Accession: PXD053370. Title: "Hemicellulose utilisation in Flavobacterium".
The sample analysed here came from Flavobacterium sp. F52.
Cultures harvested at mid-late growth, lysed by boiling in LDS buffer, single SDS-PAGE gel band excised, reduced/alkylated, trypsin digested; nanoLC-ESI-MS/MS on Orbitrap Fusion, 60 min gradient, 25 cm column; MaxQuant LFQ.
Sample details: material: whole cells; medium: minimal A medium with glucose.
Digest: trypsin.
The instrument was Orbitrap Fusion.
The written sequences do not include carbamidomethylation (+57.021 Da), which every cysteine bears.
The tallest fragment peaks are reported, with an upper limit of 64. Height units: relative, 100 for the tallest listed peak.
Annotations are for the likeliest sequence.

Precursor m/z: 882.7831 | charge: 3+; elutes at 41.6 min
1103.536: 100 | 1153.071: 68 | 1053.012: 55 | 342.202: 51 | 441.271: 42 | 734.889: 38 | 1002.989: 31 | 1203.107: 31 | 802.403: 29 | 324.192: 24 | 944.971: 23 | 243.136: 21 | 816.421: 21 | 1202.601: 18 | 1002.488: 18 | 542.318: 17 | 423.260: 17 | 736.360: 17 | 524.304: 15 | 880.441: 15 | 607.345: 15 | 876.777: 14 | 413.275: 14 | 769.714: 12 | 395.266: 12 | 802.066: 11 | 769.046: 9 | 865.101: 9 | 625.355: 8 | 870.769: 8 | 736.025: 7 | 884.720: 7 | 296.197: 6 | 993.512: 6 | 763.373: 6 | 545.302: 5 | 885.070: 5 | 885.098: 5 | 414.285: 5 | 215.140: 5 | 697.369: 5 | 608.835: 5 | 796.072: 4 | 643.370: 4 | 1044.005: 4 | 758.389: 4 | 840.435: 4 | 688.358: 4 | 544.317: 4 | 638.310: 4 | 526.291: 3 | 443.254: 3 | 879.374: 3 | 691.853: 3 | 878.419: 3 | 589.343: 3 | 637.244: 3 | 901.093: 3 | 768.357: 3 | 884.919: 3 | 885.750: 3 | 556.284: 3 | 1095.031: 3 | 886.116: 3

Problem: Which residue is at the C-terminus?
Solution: Lysine (K).

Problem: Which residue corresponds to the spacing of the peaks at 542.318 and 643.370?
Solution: Delta = 101.052; match: threonine (T) (residue mass 101.048).

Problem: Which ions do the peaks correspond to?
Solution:
- 638.310: y5
- 880.441: y7
- 993.512: y8
- 734.889: y12++
- 816.421: y13++
- 944.971: y15++
- 1002.488: y16++
- 1053.012: y17++
- 1103.536: y18++
- 1153.071: y19++
- 769.046: y19+++
- 1202.601: y20++
- 243.136: b2
- 342.202: b3
- 441.271: b4
- 542.318: b5
- 643.370: b6
- 758.389: b7
- 545.302: y9-NH3++
- 1044.005: y17-H2O++
- 1095.031: y18-NH3++
- 324.192: b3-H2O
- 423.260: b4-H2O
- 524.304: b5-H2O
- 625.355: b6-H2O
- 215.140: a2
- 413.275: a4
- 876.777: parent-H2O+++
- 589.343: int(PQHIL)
- 1002.989: y16++ 13C
- 1203.107: y20++ 13C

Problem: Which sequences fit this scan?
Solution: ELVVTTDEQYPQHILIEFTQDK
Assignment confidence: confident, 99%